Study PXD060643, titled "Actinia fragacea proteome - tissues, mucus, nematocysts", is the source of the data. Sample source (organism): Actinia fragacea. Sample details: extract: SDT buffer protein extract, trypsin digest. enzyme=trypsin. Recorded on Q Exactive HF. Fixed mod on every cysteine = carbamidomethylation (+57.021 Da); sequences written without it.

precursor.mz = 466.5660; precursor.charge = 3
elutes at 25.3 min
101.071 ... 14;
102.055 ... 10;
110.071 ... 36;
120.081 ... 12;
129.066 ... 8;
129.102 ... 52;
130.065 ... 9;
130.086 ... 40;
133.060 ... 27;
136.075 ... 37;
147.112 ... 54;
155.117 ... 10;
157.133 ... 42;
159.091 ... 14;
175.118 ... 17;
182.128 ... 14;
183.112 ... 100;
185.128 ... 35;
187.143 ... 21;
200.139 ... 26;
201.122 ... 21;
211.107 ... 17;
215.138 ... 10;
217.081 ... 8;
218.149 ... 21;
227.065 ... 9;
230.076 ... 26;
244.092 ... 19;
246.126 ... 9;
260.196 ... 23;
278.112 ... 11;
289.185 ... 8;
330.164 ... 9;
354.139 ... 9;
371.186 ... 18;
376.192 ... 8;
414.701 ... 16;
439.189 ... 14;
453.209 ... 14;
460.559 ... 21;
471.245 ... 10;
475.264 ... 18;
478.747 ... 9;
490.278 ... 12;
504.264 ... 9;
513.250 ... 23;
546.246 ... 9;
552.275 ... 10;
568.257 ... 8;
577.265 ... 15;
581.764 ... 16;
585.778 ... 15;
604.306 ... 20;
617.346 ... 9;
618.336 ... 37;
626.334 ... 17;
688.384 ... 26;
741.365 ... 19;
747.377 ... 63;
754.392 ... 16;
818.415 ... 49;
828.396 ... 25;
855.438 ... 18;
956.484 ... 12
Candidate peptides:
  QVDNLSHEWAAK: 0.99
Chemical formula: C61H92N18O20; Monoisotopic mass: 1396.6735 Da; Precursor error: +1.9 ppm; Bonds covered: 9 of 11; Protein match: Citrate synthase (LOC116294454, A0A6P8HZ75); Neutral mass: 1396.676 Da; Specificity: one end was not made by the enzyme
Fragment annotation:
a1 101.071
imm. E 102.055
imm. H 110.071
y1-H2O 129.102
y1-NH3 130.086
y1 147.112
imm. W 159.091
a2 200.139
y2-NH3 201.122
b2-NH3 211.107
y2 218.149
y3 289.185
int(SHE) 354.139
y6++ 371.186
y7++ 414.701
b4-H2O 439.189
b8-H2O++ 453.209
precursor-H2O+++ 460.559
y8++ 471.245
y4 475.264
b9-H2O++ 546.246
b5-H2O 552.275
y10-NH3++ 577.265
b10-H2O++ 581.764
y10++ 585.778
y5 604.306
y6 741.365
y7 828.396